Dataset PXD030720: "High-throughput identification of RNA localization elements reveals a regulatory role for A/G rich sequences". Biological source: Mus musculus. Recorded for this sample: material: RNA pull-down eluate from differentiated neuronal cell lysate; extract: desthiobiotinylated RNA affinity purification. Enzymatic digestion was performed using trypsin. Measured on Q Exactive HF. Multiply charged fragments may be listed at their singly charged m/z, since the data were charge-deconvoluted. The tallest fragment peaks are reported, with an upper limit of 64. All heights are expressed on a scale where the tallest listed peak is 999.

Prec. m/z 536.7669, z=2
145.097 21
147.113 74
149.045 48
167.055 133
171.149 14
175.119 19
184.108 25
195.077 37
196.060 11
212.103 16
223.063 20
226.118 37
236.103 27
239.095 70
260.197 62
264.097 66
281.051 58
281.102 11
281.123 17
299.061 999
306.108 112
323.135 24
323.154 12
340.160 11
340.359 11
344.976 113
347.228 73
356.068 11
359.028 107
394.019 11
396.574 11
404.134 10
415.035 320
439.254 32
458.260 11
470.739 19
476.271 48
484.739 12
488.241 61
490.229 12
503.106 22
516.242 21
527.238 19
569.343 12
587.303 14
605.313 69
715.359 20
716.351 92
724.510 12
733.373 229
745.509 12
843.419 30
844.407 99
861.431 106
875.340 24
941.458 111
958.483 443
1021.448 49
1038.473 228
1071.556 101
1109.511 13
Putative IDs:
1) NPQQEESLK | 0.99
PTMs: none
Precursor mass error: -0.4 ppm
Share of listed intensity explained: 36%
Cleavages seen: 8 of 8
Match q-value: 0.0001
Observed mass: 1071.519 Da
Order not shown by the fragments: none
Annotation: {"147.11": "y1", "184.11": "a2", "195.08": "b2-NH3", "212.10": "b2", "260.20": "y2", "323.14": "b3-NH3", "340.16": "b3", "347.23": "y3", "458.26": "y4-H2O", "470.74": "y8-H2O++", "476.27": "y4", "587.30": "y5-H2O", "605.31": "y5", "715.36": "y6-H2O", "716.35": "y6-NH3", "733.37": "y6", "843.42": "y7-H2O", "844.41": "y7-NH3", "861.43": "y7", "941.46": "y8-NH3", "958.48": "y8"}